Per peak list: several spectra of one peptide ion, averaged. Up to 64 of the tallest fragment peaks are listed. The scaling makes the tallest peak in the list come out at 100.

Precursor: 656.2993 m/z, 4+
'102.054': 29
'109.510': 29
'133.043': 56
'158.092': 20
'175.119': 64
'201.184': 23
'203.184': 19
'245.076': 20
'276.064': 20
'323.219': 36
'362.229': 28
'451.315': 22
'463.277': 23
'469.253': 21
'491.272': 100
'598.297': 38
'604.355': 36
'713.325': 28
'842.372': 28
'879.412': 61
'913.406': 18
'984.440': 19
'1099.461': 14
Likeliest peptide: (itraq8)-GEIC(cam)DINGTC(cam)VDAAEDEFFR
Reliability: confident
Mods: an iTRAQ 8-plex tag on the N-terminus, carbamidomethylation on C4 and carbamidomethylation on C10
Chemical formula: C103[13C]7H168N29[15N]O40S2
Bonds covered: 12 of 19
Protein match: ATP synthase gamma chain 1, chloroplastic (ATPC1, Q01908)
Residues: 246-265
Residues the ladder does not order: C4-D5, I6-V11
Annotated peaks:
'102.054': 29 [Imm-E]
'109.510': 29 [unknown]
'133.043': 56 [Imm-C(cam)]
'158.092': 20 [y(1)-17]
'175.119': 64 [y(1)]
'201.184': 23 [unknown]
'203.184': 19 [unknown]
'245.076': 20 [internal ED]
'276.064': 20 [internal C(cam)D]
'323.219': 36 [unknown]
'362.229': 28 [b(1)]
'451.315': 22 [unknown]
'463.277': 23 [a(2)]
'469.253': 21 [y(3)]
'491.272': 100 [b(2)]
'598.297': 38 [y(4)]
'604.355': 36 [b(3)]
'713.325': 28 [y(5)]
'842.372': 28 [y(6)]
'879.412': 61 [b(5)]
'913.406': 18 [y(7)]
'984.440': 19 [y(8)]
'1099.461': 14 [y(9)]

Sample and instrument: Material from Arabidopsis thaliana was analysed. The method of fragmentation was HCD.